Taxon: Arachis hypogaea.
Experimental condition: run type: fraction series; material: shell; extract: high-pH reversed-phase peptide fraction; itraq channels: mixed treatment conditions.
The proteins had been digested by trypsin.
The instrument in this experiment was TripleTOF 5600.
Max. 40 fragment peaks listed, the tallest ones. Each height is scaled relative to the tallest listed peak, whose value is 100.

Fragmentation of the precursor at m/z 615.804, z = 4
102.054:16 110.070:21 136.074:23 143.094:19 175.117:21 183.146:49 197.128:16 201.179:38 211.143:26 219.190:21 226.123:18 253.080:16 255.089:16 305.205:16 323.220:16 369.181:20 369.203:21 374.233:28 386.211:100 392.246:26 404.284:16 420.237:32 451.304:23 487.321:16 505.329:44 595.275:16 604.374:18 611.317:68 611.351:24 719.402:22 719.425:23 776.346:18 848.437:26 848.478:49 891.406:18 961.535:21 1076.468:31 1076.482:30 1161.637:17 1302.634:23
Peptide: (itraq8)-SIVDELEAM(ox)LDVVDPQPGGR
Probability: 0.99
Modified residues: an iTRAQ 8-plex tag on the N-terminus and oxidation on M9; Formula: C98[13C]7H174N27[15N]O37S; Calculated mass: 2459.2521 Da; Share of listed intensity explained: 41%; Bonds covered: 10 of 19; Neutral mass: 2459.187 Da; Residues whose order the peaks leave open: E7-A8, M9-D14, P15-Q16, P17-G19
Assignments: y4 at 386.211, y6 at 611.317, b5 at 848.478, b2 at 505.329, b1 at 392.246, b4 at 719.425, y1 at 175.117, b6 at 961.535, y4-NH3 at 369.181, b3 at 604.374, b8 at 1161.637, b2-H2O at 487.321, E immonium at 102.054